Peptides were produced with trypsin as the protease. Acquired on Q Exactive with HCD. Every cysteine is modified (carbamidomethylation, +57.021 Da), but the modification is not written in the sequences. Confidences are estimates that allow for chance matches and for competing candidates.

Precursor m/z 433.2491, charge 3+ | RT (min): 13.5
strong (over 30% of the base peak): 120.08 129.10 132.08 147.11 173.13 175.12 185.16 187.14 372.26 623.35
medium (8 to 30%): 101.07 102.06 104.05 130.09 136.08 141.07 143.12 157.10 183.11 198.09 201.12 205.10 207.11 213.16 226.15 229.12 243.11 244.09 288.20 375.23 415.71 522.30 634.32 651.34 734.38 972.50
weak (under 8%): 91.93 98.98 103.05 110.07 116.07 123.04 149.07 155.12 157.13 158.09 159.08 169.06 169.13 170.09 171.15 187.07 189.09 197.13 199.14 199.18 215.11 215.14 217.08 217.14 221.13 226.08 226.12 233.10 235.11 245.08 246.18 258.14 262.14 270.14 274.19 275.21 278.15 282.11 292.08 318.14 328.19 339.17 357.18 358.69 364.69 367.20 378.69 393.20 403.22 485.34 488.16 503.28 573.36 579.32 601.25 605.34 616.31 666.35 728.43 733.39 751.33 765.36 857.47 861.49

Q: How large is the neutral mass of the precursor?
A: 1296.725 Da, calculated as (m/z − 1.00728) × 3.

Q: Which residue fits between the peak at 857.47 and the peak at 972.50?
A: They sit 115.03 apart, and that matches aspartate (D) (residue mass 115.03).

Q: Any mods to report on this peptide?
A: The answer is no.

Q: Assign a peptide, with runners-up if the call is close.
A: IVLDENEIPKK
Certainty: very high
Alternative assignments: n/a

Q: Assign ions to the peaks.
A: 147.11 = y1, 275.21 = y2, 372.26 = y3, 485.34 = y4, 728.43 = y6, 857.47 = y7, 972.50 = y8, 213.16 = b2, 129.10 = y1-H2O, 130.09 = y1-NH3, 185.16 = a2, 102.06 = imm. E

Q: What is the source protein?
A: Tryptophan synthase beta chain 2 (trpB2, O27520, Methanothermobacter thermautotrophicus), residues 5 to 15.

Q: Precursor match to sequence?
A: Taking 433.2502 as the calculated m/z, the error equals -2.7 ppm.

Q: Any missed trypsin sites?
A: 1 altogether: after K10.

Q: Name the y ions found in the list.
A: y1, y2, y3, y4, y6, y7 and y8.